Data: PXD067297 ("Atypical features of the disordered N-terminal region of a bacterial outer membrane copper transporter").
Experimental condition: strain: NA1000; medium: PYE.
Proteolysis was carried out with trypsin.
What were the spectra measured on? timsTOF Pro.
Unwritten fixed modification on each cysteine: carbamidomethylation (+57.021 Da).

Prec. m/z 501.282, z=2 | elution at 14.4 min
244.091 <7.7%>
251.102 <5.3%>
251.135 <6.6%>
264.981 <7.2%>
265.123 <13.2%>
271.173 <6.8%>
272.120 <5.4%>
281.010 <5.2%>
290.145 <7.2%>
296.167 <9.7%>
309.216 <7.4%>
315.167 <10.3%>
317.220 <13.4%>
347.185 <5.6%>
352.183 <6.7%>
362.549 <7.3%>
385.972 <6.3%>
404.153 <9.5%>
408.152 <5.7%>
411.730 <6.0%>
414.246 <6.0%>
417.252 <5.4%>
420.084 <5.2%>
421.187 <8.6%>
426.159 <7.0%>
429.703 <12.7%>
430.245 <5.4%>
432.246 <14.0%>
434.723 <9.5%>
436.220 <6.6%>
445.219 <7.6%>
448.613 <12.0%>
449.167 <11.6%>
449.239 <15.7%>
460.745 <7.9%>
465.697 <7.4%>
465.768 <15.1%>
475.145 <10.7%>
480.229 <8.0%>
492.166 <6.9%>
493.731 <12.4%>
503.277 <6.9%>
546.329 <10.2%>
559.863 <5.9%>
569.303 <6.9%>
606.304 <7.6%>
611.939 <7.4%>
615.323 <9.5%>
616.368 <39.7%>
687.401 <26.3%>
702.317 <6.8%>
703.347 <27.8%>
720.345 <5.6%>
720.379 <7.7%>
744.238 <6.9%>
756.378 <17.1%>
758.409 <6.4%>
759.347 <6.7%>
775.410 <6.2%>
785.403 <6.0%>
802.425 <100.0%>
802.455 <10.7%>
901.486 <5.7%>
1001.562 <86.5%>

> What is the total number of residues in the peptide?
Its length is 10 residues.

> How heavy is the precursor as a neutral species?
Using (m/z − 1.00728) × 2, the mass is 1000.549 Da.

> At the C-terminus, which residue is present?
Lysine [K].

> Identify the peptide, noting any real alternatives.
AKDAALDAVK (99%)

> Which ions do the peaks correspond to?
315.167 [b3]; 317.220 [y3]; 432.246 [y4]; 465.768 [y9++]; 616.368 [y6]; 687.401 [y7]; 756.378 [b8]; 785.403 [y8-NH3]; 802.425 [y8]; 1001.562 [parent]

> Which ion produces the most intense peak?
Ion: y8. m/z: 802.425. Corresponds to the last 8 residues (DAALDAVK), charge 1+.

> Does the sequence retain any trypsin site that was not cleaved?
Missed after K2; count 1.

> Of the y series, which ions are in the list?
y3, y4, y6, y7, y8 and y9.

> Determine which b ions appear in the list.
b3 and b8.